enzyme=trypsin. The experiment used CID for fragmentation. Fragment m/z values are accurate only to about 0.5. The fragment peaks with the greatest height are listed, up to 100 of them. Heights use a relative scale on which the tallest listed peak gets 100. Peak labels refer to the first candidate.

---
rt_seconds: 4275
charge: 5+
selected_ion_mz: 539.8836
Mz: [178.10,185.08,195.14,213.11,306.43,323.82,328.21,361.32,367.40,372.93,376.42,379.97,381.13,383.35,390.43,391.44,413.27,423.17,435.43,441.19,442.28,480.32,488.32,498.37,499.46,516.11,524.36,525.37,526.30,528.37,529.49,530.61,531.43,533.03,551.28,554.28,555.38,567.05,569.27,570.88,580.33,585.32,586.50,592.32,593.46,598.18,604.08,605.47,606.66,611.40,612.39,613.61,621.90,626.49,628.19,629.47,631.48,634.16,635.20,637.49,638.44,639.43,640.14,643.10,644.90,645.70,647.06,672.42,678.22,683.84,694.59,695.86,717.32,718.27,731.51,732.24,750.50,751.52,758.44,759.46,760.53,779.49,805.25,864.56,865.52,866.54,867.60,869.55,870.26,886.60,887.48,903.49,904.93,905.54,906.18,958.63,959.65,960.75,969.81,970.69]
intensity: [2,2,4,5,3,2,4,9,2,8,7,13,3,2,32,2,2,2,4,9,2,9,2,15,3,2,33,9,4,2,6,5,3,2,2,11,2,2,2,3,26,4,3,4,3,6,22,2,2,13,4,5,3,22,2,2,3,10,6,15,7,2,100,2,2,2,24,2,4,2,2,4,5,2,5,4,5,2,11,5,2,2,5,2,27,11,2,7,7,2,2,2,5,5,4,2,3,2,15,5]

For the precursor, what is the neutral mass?
2694.382 Da, the result of (m/z minus 1.00728) times 5.

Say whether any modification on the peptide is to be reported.
None to report.

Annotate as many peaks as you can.
y4 498.37; y5 +L 611.40; y6 +F 758.44; y6++ 379.97; y7 +E 887.48; y16+++ 640.14; b2 +GH 195.14; b4 +LD 423.17; b7++ +KID 390.43; b15+++ 580.33; b16+++ +A 604.08; b17++ +E 969.81; b17+++ 647.06; y4 13C 499.46; y5 13C 612.39; y6 13C 759.46

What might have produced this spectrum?
- GHLDKIDPSRITQFEAEFLDHVK (confidence 0.99)

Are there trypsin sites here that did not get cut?
2, C-terminal to K5 and R10.

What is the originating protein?
ATP synthase subunit alpha (CGI_10024501, K1R6Z7), residues 495 to 517 (other genes whose proteins hold it: 3).

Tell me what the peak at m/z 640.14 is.
m/z 640.14 is identified as y16+++, representing the last 16 residues (PSRITQFEAEFLDHVK), charge 3+.

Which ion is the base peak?
m/z 640.14 corresponds to y16+++, i.e. the last 16 residues (PSRITQFEAEFLDHVK), charge 3+.